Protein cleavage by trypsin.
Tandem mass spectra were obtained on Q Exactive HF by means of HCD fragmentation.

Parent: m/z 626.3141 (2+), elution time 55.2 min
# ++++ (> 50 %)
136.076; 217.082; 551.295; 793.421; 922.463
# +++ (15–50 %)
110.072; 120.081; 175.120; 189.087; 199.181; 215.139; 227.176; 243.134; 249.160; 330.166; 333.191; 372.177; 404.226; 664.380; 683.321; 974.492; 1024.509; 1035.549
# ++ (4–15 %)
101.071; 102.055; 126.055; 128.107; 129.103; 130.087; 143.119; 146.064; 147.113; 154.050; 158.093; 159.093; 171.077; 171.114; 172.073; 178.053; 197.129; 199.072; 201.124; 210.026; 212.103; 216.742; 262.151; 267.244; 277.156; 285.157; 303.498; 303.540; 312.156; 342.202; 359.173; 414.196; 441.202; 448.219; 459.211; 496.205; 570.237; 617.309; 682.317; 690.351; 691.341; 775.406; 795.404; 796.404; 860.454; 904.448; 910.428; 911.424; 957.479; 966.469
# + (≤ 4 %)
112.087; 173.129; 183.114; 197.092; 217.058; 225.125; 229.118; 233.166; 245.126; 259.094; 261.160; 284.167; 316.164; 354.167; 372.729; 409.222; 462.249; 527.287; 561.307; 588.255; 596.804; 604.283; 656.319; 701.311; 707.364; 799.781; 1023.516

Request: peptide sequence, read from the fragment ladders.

The precursor ion (m/z 626.3141, charge 2+) has a neutral mass of 1250.614 Da.

y ions read from the C-terminal end; the starting point is water plus a proton (19.018):
y1 175.120: +156.102 = R
y2 262.151: +87.031 = S
y3 333.191: +71.040 = A
y4 404.226: +71.035 = A
y5 551.295: +147.069 = F
y6 664.380: +113.085 = L/I
y7 793.421: +129.041 = E
y8 922.463: +129.042 = E
y9 1035.549: +113.086 = L/I
The last y ion falls 216.07 short of MH+, which corresponds to a gap consistent with D + T, or E + S

b series, read from the N-terminus, starting from a proton (1.007):
b2 217.082: +216.075 = a gap consistent with D + T, or E + S
b3 330.166: +113.084 = L/I
b4 459.211: +129.045 = E
b5 588.255: +129.044 = E

What the steps support is [gap 216.075]LEELFAASR; they leave the rest open. Each L may be isoleucine.

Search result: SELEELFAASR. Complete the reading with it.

- SE: calculated 216.075, observed 216.075
Total: 1250.614 Da calculated, 1250.614 Da from the precursor.

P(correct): 0.99
Matched peaks: 102.055 [imm(E)] | 112.087 [imm(R-NH3)] | 120.081 [imm(F)] | 158.093 [y1-NH3] | 175.120 [y1] | 189.087 [a2] | 199.072 [b2-H2O] | 215.139 [internal-EL-CO] | 217.082 [b2] | 225.125 [internal-EL-H2O] | 233.166 [internal-LF-CO] | 243.134 [internal-EL] | 245.126 [y2-NH3] | 259.094 [internal-EE] | 261.160 [internal-LF] | 262.151 [y2] | 312.156 [b3-H2O] | 316.164 [y3-NH3] | 330.166 [b3] | 333.191 [y3] | 354.167 [internal-ELE-H2O] | 372.177 [internal-ELE] | 404.226 [y4] | 441.202 [b4-H2O] | 459.211 [b4] | 551.295 [y5] | 570.237 [b5-H2O] | 588.255 [b5] | 617.309 [precursor-H2O^2] | 664.380 [y6] | 683.321 [b6-H2O] | 775.406 [y7-H2O] | 793.421 [y7] | 904.448 [y8-H2O] | 922.463 [y8] | 1035.549 [y9]